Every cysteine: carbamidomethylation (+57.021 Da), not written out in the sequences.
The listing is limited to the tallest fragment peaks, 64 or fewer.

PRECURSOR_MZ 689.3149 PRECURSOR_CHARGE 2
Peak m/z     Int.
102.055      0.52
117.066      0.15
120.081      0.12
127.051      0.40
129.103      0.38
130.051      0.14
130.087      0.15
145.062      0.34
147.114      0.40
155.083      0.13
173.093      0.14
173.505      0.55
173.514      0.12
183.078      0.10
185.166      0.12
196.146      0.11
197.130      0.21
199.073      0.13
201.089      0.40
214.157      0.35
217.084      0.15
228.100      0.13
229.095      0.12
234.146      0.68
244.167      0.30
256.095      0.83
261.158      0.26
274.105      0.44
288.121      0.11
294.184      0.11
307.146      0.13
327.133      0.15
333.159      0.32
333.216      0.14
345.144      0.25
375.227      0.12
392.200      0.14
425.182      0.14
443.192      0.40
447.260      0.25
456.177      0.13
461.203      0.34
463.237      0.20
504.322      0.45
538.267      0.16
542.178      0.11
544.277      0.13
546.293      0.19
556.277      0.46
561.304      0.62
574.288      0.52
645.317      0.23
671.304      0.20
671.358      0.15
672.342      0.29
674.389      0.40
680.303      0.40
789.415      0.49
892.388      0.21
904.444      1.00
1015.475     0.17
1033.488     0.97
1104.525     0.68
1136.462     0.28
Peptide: GSEAEDDINNVSK
Confidence in the match: firm
Modified residues: none | Share of listed intensity explained: 59% | Cleavages seen: 11 of 12 | From protein: Chitin biosynthesis protein CHS5 (CHS5, Q12114) | Taxon: Saccharomyces cerevisiae | Observed mass: 1376.615 Da | Residues whose order the peaks leave open: G1-S2
Interpreted peaks: 904.44 -> y8 | 1033.49 -> y9 | 256.10 -> b3-H2O | 1104.53 -> y10 | 234.15 -> y2 | 561.30 -> y5 | 102.06 -> E immonium | 789.42 -> y7 | 274.11 -> b3 | 201.09 -> internal EA | 127.05 -> b2-H2O | 680.30 -> precursor-H2O++ | 674.39 -> y6 | 147.11 -> y1 | 129.10 -> y1-H2O | 145.06 -> b2 | 345.14 -> b4 | 447.26 -> y4 | 1015.48 -> y9-H2O | 217.08 -> internal SE | 327.13 -> b4-H2O | 130.09 -> y1-NH3 | 117.07 -> a2 | 333.22 -> y3 | 173.09 -> internal EA-CO | 199.07 -> internal SE-H2O | 544.28 -> y5-NH3 | 456.18 -> b5-H2O | 229.10 -> internal NN | 288.12 -> internal SEA | 183.08 -> internal EA-H2O

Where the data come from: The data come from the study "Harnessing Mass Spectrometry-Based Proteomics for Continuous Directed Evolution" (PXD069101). The sample under study is from Saccharomyces cerevisiae. Sample conditions: method: nano C18 LC, Orbitrap Fusion DDA, label-free. Proteolysis: trypsin. The spectra were recorded with HCD fragmentation.